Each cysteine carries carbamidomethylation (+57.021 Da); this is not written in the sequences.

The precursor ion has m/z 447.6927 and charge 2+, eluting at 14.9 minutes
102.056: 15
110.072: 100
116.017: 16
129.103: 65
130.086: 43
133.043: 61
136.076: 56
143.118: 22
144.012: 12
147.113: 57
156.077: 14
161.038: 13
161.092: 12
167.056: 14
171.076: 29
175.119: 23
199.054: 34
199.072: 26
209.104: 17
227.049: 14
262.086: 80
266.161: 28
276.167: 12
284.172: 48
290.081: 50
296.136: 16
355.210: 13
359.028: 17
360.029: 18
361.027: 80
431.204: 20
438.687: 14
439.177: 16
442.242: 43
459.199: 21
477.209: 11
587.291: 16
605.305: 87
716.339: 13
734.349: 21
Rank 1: CEYSAHK - 99%
Mods: only the fixed ones
Precursor error: +0.8 ppm
Intensity explained: 69%
Protein match: Adipose-secreted signaling protein (ADISSP, Q9GZN8)
Taxon: Homo sapiens
Assignments:
| m/z | ion |
|---|---|
| 147.113 | y1 |
| 284.172 | y2 |
| 355.210 | y3 |
| 442.242 | y4 |
| 605.305 | y5 |
| 734.349 | y6 |
| 290.081 | b2 |
| 129.103 | y1-H2O |
| 130.086 | y1-NH3 |
| 266.161 | y2-H2O |
| 587.291 | y5-H2O |
| 716.339 | y6-H2O |
| 133.043 | a1 |
| 262.086 | a2 |
| 438.687 | parent-H2O 2+ |
| 439.177 | parent-NH3 2+ |
| 209.104 | internal-AH |
| 296.136 | internal-SAH |
| 459.199 | internal-YSAH |
| 102.056 | imm. E |
| 110.072 | imm. H |
| 136.076 | imm. Y |

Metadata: Taxon: Homo sapiens. Experimental condition: material: cell line; strain: SKOV3IP1. The protein sample was treated with trypsin for digestion. Fragment ions were generated by HCD.